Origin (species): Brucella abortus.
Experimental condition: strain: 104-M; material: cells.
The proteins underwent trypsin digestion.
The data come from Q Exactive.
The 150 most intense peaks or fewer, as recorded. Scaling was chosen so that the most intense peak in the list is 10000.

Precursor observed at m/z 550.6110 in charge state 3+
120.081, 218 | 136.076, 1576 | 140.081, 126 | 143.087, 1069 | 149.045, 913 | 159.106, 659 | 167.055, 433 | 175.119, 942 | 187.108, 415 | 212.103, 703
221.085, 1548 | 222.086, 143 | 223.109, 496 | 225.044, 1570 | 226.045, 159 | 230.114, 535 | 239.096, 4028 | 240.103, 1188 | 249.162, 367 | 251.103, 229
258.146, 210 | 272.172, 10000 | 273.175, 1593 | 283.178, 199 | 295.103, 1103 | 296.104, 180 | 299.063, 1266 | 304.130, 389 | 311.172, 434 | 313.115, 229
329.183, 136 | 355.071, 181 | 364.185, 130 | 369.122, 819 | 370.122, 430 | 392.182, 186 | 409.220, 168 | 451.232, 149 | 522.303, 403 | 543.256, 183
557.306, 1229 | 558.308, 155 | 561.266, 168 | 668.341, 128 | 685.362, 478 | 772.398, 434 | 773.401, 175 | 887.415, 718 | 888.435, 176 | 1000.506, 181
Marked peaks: 272.17 = y2, 273.18 = y2 M+1, 136.08 = imm Y, 557.31 = y5, 175.12 = y1, 887.42 = y8, 212.10 = b3-18, 230.11 = b3, 223.11 = internal SY-28, 685.36 = y6, 311.17 = b4-18, 772.40 = y7, 187.11 = internal SV, 251.10 = internal SY, 258.15 = internal ASV, 392.18 = internal YLD, 1000.51 = y9, 773.40 = y7 M+1, 558.31 = y5 M+1, 329.18 = b4, 364.19 = internal SYL, 668.34 = y6-17
Peptide matches:
* AASVASYLDSQGIDPR, 0.99
Monoisotopic mass: 1648.8057 Da
Precursor error: +3.3 ppm
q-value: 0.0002
From protein: OmpA family protein (BruAb1_1209, Q57CT7)
Position in protein: 167-182
Organism: Brucella abortus
Neutral mass: 1648.811 Da
Order not fixed by the main ion series: A1-S3, A5-Y7, G12-D14